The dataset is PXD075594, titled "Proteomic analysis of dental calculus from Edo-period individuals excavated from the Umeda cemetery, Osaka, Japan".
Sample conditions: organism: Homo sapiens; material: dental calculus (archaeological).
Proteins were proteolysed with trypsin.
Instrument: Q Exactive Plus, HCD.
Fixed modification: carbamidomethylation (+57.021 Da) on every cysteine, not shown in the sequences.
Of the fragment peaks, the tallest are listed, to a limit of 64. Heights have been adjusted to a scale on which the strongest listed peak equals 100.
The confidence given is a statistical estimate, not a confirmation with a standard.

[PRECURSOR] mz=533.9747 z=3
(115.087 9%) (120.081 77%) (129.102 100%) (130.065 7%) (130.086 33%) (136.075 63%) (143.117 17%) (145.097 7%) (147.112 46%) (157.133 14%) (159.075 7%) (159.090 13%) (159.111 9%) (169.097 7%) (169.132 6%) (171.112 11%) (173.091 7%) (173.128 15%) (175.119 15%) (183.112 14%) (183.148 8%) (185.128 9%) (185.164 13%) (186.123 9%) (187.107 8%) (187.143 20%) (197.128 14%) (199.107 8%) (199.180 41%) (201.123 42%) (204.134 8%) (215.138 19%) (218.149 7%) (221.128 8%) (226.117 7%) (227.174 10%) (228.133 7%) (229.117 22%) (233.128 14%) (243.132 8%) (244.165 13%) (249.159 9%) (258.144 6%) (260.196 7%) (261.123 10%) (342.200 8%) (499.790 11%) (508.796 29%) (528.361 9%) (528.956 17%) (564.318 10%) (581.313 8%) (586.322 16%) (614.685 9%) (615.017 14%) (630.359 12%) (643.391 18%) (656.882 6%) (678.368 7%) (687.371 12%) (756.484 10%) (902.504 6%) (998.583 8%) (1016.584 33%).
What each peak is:
147.112  y1 +K
244.165  y2 +P
528.361  y4 +RK
643.391  y5 +D
1016.584  y8 +PYL
508.796  y8++
687.371  y11++ +DLQ(+0.98)
227.174  b2 +LL
342.200  b3 +D
129.102  y1-H2O
130.086  y1-NH3
902.504  y7-NH3
998.583  y8-H2O
499.790  y8-H2O++
564.318  y9-H2O++
678.368  y11-H2O++
199.180  a2
136.075  Y immonium
Proposed sequence: LLDLQ(+0.98)PYLDRKPK
Posterior probability: 95%
Calculated mass: 1598.9032 Da
Bonds covered: 7 of 12
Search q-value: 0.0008
Precursor neutral mass: 1598.902 Da